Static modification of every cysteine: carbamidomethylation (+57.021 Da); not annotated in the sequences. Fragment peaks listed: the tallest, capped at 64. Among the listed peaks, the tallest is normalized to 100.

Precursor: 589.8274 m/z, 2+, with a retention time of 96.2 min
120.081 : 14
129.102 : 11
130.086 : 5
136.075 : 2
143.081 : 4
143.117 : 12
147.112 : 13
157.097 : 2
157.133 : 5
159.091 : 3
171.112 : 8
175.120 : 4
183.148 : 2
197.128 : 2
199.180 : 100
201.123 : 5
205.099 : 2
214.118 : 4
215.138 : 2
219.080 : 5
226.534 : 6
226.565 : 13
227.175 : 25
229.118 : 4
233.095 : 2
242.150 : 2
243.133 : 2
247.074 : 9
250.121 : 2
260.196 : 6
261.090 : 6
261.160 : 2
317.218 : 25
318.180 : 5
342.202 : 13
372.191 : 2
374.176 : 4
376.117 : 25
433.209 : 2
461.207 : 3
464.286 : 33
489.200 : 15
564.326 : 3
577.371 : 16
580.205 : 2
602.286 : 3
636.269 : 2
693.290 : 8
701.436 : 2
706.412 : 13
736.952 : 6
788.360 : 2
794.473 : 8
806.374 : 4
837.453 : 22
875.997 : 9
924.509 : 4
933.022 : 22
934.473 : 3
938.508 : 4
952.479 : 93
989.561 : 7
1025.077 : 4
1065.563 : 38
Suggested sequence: ILDMEIFGLK (firm, 99%)
Elemental formula: C55H91N11O15S
Theoretical neutral mass: 1177.6417 Da
Error: -1.2 ppm
Cleavages seen: 9 of 9
Source protein: Glycine--tRNA ligase beta subunit (glyS, H9UCQ5)
Location: 166-175
Species: Fervidobacterium pennivorans
Explained peaks:
m/z 147.112: y1+
m/z 260.196: y2+
m/z 317.218: y3+
m/z 464.286: y4+
m/z 577.371: y5+
m/z 706.412: y6+
m/z 837.453: y7+
m/z 952.479: y8+
m/z 1065.563: y9+
m/z 227.175: b2+
m/z 342.202: b3+
m/z 602.286: b5+
m/z 129.102: y1-H2O+
m/z 130.086: y1-NH3+
m/z 934.473: y8-H2O+
m/z 199.180: a2+
m/z 143.117: internal-GL-CO
m/z 171.112: internal-GL
m/z 201.123: internal-LD-CO
m/z 205.099: internal-FG
m/z 215.138: internal-EI-CO
m/z 219.080: internal-DM-CO
m/z 229.118: internal-LD
m/z 233.095: internal-ME-CO
m/z 243.133: internal-EI
m/z 247.074: internal-DM
m/z 261.090: internal-ME
m/z 261.160: internal-IF
m/z 318.180: internal-IFG
m/z 374.176: internal-MEI
m/z 376.117: internal-DME
m/z 489.200: internal-LDME
m/z 120.081: imm F

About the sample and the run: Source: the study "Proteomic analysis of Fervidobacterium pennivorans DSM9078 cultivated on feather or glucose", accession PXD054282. Derived from Fervidobacterium pennivorans DSM 9078. Conditions of this sample: strain: DSM 9078; genome: CP003260. Digestion: trypsin. Instrument for these spectra: Orbitrap Exploris 480.